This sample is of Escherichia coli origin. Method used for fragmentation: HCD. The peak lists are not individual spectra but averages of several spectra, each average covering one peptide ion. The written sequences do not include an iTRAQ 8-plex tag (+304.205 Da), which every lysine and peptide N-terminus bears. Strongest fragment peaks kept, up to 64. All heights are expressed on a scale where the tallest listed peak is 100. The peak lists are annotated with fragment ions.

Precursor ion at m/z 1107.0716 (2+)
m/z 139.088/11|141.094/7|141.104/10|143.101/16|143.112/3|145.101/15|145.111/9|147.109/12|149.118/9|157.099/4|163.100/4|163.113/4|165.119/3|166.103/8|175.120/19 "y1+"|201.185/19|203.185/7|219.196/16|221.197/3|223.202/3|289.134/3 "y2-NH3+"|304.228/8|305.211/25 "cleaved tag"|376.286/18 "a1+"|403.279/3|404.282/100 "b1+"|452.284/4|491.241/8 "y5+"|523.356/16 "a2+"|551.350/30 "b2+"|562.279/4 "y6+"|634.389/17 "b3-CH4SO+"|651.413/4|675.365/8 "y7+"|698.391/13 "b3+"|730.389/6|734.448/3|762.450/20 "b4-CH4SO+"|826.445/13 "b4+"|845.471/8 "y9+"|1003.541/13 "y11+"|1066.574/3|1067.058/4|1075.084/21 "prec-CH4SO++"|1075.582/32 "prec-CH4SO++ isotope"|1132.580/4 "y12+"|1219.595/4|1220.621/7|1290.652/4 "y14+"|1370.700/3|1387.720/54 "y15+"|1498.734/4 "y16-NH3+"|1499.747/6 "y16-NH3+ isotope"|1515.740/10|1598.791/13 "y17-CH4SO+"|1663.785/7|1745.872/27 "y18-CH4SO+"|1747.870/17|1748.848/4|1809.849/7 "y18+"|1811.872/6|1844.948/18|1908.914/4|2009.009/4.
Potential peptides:
#1 VFM(ox)QPASEGTGIIAGGAMR 99%
Mods: oxidation on M3 | Formula: C88[13C]7H157N26[15N]O29S2 | Calculated mass: 2212.1287 Da | Bonds covered: 12 of 18 | Species: Escherichia coli